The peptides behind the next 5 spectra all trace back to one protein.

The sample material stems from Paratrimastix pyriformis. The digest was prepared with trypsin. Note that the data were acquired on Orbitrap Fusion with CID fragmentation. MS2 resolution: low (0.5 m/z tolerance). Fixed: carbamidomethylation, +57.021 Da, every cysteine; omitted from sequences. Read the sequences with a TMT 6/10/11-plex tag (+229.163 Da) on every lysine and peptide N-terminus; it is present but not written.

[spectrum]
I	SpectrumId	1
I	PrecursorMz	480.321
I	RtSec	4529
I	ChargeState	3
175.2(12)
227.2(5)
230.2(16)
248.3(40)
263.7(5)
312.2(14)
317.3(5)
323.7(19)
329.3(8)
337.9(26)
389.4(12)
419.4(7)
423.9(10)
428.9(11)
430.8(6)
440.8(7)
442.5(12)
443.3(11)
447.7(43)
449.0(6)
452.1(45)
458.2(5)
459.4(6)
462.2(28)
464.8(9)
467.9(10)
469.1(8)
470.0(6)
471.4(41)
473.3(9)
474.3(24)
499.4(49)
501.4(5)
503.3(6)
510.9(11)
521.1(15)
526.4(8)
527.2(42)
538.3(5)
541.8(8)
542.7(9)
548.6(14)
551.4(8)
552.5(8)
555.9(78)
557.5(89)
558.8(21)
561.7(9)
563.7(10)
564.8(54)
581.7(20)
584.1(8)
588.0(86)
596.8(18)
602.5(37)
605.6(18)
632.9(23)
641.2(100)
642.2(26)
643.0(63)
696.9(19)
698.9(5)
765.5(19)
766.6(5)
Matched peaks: y1 at 175.2; y3 at 329.3; y7 at 765.5; b1 at 317.3; b2^2 at 337.9; b5^2 at 499.4; b6^2 at 555.9; b8^2 at 632.9; y3-NH3 at 312.2; p-H2O^3 at 474.3; y7 iso1 at 766.6
First choice: SKPLLIPGR
P(correct): 90%

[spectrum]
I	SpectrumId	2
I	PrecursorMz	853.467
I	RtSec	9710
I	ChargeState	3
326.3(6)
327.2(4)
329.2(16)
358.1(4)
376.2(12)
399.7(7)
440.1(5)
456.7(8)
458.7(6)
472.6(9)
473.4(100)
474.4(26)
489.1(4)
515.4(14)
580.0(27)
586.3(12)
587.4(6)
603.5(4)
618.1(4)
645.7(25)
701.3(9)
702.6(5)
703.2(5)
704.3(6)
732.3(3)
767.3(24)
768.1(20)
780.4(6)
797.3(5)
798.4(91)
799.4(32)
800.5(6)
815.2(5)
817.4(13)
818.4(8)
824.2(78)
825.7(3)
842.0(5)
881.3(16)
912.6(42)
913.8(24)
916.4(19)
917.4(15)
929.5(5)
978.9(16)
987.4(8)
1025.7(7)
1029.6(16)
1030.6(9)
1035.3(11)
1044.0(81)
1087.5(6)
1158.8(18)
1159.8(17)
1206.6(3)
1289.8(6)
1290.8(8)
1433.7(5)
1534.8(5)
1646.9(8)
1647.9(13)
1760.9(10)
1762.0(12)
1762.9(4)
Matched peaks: y1 at 376.2; y2 at 473.4; y3 at 586.3; y5 at 798.4; y5^2 at 399.7; y6 at 912.6; y7 at 1025.7; b1 at 329.2; b4 at 704.3; b5 at 817.4; b6 at 916.4; b7 at 1029.6; b7^2 at 515.4; b8 at 1158.8; b8^2 at 580.0; b9 at 1289.8; b9^2 at 645.7; b11^2 at 767.3; b12 at 1646.9; b12^2 at 824.2; b13 at 1760.9; b13^2 at 881.3; b14^2 at 929.5; b15^2 at 987.4; y5-H2O at 780.4; y4 or y10^2 at 701.3; y2 iso1 at 474.4; y3 iso1 at 587.4; y5 iso1 at 799.4; b5 iso1 at 818.4; y6 iso1 at 913.8; b7 iso1 at 1030.6; b8 iso1 at 1159.8; b13 iso1 at 1762.0
First choice: VPYDIVLEMDEINPDLPK
P(correct): 99%

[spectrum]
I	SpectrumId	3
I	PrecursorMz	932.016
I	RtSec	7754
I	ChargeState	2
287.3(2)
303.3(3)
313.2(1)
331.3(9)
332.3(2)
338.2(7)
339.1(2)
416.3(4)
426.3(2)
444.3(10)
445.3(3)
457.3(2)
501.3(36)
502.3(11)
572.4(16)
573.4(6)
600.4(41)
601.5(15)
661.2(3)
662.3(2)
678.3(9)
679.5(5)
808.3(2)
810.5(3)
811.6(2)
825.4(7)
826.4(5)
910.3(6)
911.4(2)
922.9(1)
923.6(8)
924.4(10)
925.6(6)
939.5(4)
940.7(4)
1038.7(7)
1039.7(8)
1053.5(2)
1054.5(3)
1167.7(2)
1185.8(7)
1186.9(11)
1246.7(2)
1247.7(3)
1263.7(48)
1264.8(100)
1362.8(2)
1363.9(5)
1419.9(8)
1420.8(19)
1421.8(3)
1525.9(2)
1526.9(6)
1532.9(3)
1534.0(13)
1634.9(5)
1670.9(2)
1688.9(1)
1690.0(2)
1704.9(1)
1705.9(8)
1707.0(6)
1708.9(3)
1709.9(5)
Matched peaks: y2 at 338.2; y5 at 678.3; y6 at 825.4; y7 at 924.4; y8 at 1053.5; y10 at 1263.7; y11 at 1362.8; y12 at 1419.9; y13 at 1532.9; b1 at 331.3; b2 at 444.3; b3 at 501.3; b4 at 600.4; b6 at 810.5; b7 at 939.5; b8 at 1038.7; b9 at 1185.8; b12 at 1525.9; b13 at 1688.9; y10-NH3 at 1246.7; b2-H2O at 426.3; b9-H2O at 1167.7; b10-H2O at 1264.8; b13-H2O at 1670.9; a1 at 303.3; a2 at 416.3; a4 at 572.4; b2 iso1 at 445.3; b3 iso1 at 502.3; b4 iso1 at 601.5; b6 iso1 at 811.6; y7 iso1 at 925.6
First choice: TIGVPLEVFPNEYR
P(correct): 99%

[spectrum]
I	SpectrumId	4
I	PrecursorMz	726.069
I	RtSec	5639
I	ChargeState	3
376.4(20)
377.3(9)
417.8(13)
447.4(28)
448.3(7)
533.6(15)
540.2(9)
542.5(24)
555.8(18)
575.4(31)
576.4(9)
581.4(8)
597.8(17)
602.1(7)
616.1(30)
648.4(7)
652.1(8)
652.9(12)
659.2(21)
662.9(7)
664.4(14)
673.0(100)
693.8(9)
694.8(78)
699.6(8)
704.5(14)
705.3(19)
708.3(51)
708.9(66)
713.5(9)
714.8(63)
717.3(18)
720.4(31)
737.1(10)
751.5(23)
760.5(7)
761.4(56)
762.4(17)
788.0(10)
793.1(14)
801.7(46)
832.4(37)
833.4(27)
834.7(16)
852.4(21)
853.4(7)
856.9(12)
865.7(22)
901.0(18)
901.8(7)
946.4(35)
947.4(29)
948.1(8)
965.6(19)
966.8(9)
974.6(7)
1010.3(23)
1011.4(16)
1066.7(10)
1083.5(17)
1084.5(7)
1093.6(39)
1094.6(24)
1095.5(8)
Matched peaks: y2 at 447.4; y3 at 575.4; y4 at 704.5; y5 at 761.4; y6 at 832.4; y7 at 946.4; y8 at 1083.5; y8^2 at 542.5; y10^2 at 662.9; y11^2 at 713.5; b3 at 581.4; b5 at 751.5; b6 at 852.4; b7 at 965.6; b8 at 1093.6; b9^2 at 616.1; b10^2 at 673.0; b11^2 at 708.3; b12^2 at 737.1; b13^2 at 801.7; b14^2 at 865.7; y1 or b5^2 at 376.4; b15^2 or y15^2 at 901.0; p-H2O^3 at 720.4; y2 iso1 at 448.3; y3 iso1 at 576.4; y5 iso1 at 762.4; b6 iso1 at 853.4; b7 iso1 at 966.8; y8 iso1 at 1084.5; b8 iso1 at 1094.6
First choice: FGFAVTIQHNAGEQAK
P(correct): 99%

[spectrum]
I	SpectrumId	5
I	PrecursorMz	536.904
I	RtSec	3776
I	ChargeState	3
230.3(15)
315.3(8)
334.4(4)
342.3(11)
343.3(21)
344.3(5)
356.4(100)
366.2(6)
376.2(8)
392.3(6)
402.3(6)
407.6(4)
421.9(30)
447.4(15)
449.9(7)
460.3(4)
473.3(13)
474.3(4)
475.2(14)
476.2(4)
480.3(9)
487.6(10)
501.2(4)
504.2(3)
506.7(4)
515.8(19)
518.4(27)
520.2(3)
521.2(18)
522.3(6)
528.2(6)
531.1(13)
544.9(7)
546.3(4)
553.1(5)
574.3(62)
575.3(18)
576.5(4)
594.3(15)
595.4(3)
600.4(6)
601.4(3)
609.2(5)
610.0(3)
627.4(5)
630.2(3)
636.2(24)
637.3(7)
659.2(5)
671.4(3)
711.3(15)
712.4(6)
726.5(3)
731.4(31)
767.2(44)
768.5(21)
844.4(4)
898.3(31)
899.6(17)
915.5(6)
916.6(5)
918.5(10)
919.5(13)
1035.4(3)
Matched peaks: y4 at 521.2; y5 at 636.2; y6 at 767.2; y7 at 898.3; y7^2 at 449.9; y8 at 1035.4; y8^2 at 518.4; b2 at 475.2; b3 at 574.3; b4 at 711.3; b4^2 at 356.4; b5^2 at 421.9; b6^2 at 487.6; b7^2 at 544.9; b8^2 at 609.2; a3 at 546.3; p-H2O^3 at 531.1; b2 iso1 at 476.2; y4 iso1 at 522.3; b3 iso1 at 575.3; y5 iso1 at 637.3; b4 iso1 at 712.4
First choice: NMVHMMDECGR
P(correct): 99%

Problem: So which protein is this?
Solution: NAD(P) transhydrogenase, mitochondrial (PAPYR_8461, B0F474).

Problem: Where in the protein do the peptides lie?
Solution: SKPLLIPGR (181-189), VPYDIVLEMDEINPDLPK (399-416), TIGVPLEVFPNEYR (536-549), FGFAVTIQHNAGEQAK (563-578), NMVHMMDECGR (871-881).

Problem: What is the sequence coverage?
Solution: Sequence coverage is 6% (68 of 1151 residues).